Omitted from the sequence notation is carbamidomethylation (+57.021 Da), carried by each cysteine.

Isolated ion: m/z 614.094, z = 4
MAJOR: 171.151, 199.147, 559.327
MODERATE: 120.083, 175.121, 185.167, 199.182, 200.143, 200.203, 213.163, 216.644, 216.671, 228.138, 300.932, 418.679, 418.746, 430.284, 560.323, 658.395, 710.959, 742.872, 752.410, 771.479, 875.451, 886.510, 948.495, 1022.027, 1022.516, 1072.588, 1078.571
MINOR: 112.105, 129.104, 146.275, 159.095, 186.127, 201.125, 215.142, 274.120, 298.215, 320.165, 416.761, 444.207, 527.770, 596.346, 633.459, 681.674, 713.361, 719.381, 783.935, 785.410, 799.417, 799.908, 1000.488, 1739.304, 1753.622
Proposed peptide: VVVLFNESHDKLWDIVEAALR
How sure: near certain, 99%
Could also be: none found
Matched intensity: 55% | Bonds covered: 11 of 20 | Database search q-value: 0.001 | Neutral mass: 2452.347 Da | Residues the ladder does not order: N6-L12, A18-L20
Explained peaks: 175.121 [y1 +R] | 430.284 [y4 +AAL] | 559.327 [y5 +E] | 658.395 [y6 +V] | 771.479 [y7 +I] | 886.510 [y8 +D] | 1072.588 [y9 +W] | 948.495 [y16^2+] | 1022.027 [y17^2+ +F] | 1078.571 [y18^2+ +L] | 719.381 [y18^3+] | 752.410 [y19^3+ +V] | 199.147 [b2 +VV] | 298.215 [b3 +V] | 171.151 [a2] | 185.167 [internal VL-28] | 213.163 [internal VL] | 120.083 [F immonium] | 159.095 [W immonium]

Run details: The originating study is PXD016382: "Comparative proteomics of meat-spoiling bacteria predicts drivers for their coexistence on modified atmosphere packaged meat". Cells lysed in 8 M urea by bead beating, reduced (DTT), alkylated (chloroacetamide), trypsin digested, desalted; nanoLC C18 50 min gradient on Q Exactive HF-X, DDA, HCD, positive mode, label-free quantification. Sample conditions: material: bacterial cells; medium: meat simulation medium; time: exponential growth phase. Digest: trypsin. The spectra come from Q Exactive HF-X, and fragmentation was by HCD.